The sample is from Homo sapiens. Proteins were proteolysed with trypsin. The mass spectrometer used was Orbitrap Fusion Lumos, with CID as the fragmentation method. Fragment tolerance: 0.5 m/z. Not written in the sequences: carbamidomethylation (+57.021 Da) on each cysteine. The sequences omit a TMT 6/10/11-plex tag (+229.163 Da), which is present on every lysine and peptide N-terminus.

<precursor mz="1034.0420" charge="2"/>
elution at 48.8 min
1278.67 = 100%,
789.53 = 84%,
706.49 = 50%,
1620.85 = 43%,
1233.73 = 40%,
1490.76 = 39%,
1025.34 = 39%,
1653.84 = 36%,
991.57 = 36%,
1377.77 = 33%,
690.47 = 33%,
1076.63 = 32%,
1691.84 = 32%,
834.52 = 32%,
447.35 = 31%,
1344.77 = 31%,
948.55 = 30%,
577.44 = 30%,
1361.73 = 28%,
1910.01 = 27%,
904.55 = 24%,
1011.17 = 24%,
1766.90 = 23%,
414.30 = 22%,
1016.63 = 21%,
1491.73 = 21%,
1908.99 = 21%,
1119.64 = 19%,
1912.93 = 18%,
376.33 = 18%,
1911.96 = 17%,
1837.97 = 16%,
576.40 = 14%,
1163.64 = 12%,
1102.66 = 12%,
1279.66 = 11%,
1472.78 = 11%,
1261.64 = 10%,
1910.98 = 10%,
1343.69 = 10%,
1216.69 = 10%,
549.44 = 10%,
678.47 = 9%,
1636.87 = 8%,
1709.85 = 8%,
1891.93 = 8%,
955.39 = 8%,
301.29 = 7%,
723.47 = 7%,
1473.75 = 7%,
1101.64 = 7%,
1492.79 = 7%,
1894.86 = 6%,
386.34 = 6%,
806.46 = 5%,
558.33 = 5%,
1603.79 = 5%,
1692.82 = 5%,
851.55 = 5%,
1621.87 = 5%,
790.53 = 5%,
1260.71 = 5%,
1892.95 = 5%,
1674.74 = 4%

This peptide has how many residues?
Residues: 14.

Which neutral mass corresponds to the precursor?
The neutral mass is 2066.069 Da, from (m/z − 1.00728) × 2.

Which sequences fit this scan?
ALYEQNQSDVNEAK
Confidence: secure
Close rivals: nothing close

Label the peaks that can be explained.
376.33 → y1
447.35 → y2
576.40 → y3
690.47 → y4
789.53 → y5
904.55 → y6
991.57 → y7
1119.64 → y8
1233.73 → y9
1361.73 → y10
1490.76 → y11
1653.84 → y12
1766.90 → y13
301.29 → b1
414.30 → b2
577.44 → b3
706.49 → b4
834.52 → b5
948.55 → b6
1076.63 → b7
1163.64 → b8
1278.67 → b9
1377.77 → b10
1620.85 → b12
1691.84 → b13
558.33 → y3-H2O
1101.64 → y8-H2O
1102.66 → y8-NH3
1216.69 → y9-NH3
1343.69 → y10-H2O
1472.78 → y11-H2O
1636.87 → y12-NH3
1260.71 → b9-H2O
1261.64 → b9-NH3
1603.79 → b12-NH3
1674.74 → b13-NH3
386.34 → a2
549.44 → a3
678.47 → a4
806.46 → a5
1025.34 → p-H2O(2+)
790.53 → y5 13C
1279.66 → b9 13C
1621.87 → b12 13C
1692.82 → b13 13C

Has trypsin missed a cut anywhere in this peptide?
No.

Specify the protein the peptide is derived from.
DNA replication complex GINS protein PSF1 (GINS1, Q14691), residues 38 to 51.

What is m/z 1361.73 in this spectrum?
At m/z 1361.73 the ion is y10, which denotes the last 10 residues (QNQSDVNEAK), charge 1+.

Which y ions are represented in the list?
y1, y2, y3, y4, y5, y6, y7, y8, y9, y10, y11, y12 and y13.